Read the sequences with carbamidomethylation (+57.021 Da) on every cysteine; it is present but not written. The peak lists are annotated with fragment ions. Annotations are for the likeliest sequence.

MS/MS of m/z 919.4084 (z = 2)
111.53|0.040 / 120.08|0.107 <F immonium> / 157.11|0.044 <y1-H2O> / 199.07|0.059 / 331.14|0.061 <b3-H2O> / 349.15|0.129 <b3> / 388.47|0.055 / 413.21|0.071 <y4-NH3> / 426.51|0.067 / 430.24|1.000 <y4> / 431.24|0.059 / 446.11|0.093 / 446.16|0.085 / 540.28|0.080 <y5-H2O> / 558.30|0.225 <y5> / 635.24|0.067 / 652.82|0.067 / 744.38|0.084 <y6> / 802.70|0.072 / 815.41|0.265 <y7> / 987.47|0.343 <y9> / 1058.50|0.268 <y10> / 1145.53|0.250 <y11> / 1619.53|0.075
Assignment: NSFSEQSAGDAWQPTGR
Confidence: 99%
Modified residues: none; Molecular formula: C77H112N24O29; Monoisotopic mass: 1836.8027 Da; Matched intensity: 80%; Bond coverage: 8 of 16; Protein match: Zinc finger and BTB domain-containing protein 46 (ZBTB46, Q86UZ6); Species: Homo sapiens; Residues whose order the peaks leave open: N1-F3, S4-Q6, G9-D10, P14-R17

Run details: Species sampled: Homo sapiens. Fragmentation mode: HCD.